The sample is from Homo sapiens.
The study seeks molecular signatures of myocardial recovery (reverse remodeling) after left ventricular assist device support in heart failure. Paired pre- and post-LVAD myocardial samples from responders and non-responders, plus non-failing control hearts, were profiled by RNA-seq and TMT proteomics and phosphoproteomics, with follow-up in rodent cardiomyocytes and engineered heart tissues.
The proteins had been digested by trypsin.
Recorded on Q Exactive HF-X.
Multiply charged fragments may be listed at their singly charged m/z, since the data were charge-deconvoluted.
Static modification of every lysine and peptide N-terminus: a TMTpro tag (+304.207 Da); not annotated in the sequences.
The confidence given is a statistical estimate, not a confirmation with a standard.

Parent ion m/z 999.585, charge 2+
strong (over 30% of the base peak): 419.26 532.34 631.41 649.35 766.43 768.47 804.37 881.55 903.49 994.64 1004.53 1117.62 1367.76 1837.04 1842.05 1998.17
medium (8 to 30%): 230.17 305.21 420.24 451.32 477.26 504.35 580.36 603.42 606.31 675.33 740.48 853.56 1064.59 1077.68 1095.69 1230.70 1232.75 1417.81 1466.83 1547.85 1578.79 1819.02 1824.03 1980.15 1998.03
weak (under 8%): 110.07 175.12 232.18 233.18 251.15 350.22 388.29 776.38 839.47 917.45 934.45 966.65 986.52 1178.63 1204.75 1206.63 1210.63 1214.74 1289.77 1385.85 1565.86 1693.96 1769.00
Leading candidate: NLVHIITHGEEK
Assignment confidence: confident
Chemical formula: C77[13C]14H150N20[15N]4O25 | Theoretical neutral mass: 1997.1555 Da | Matched intensity: 69% | Backbone bonds with an ion: 11 of 11 | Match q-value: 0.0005 | Protein's organism: Homo sapiens | Observed mass: 1997.155 Da | Order not shown by the fragments: none
Fragment ions: immonium H at 110.07 | int. HI at 251.15 | tag ion at 305.21 | int. LVH at 350.22 | b1 at 419.26 | y1 at 451.32 | a2 at 504.35 | b2 at 532.34 | y2 at 580.36 | a3 at 603.42 | b3 at 631.41 | a4 at 740.48 | y4 at 766.43 | b4 at 768.47 | a5 at 853.56 | b5 at 881.55 | y5 at 903.49 | a6 at 966.65 | y6-H2O at 986.52 | b6 at 994.64 | y6 at 1004.53 | b7-H2O at 1077.68 | b7 at 1095.69 | y7 at 1117.62 | a8 at 1204.75 | b8-H2O at 1214.74 | y8 at 1230.70 | b8 at 1232.75 | b9 at 1289.77 | y9 at 1367.76 | y10 at 1466.83 | b11 at 1547.85 | parent at 1998.17